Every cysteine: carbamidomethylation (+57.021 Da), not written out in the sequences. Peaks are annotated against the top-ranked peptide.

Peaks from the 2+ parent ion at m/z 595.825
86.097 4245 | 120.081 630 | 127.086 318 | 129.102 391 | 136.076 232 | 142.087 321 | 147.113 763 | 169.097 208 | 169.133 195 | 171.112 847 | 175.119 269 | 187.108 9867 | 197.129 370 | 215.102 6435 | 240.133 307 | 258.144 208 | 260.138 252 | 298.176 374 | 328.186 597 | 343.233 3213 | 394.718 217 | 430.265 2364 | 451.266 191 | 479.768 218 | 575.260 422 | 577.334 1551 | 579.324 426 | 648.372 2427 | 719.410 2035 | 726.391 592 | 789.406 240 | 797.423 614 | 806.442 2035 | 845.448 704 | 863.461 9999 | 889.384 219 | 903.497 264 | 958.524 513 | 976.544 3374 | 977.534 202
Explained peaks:
| m/z | ion |
|---|---|
| 120.081 | imm F |
| 129.102 | y1-H2O+ |
| 147.113 | y1+ |
| 169.097 | b2-H2O+ |
| 187.108 | b2+ |
| 258.144 | y2-H2O+ |
| 394.718 | y7-H2O++ |
| 719.410 | y6+ |
| 789.406 | y7-NH3+ |
| 806.442 | y7+ |
| 903.497 | y8+ |
Possible peptides:
1) VSTPSFKAPEK (near certain)
PTMs: none | Intensity explained: 29% | Backbone bonds with an ion: 5 of 10 | From protein: Uncharacterized protein (SMACR_02682, A0A8S9A3F1) | Location: 1681-1691 | Protein's organism: Sordaria macrospora

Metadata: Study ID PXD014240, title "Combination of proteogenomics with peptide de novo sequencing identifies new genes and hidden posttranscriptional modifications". Derived from Sordaria macrospora. Recorded for this sample: strain: R19027 (wild type); genotype: wild type; genome: PRJNA391581; material: mycelium; time: 7 days; medium: BMM liquid medium; method: trypsin digestion, pH 8. The enzyme used for digestion was trypsin.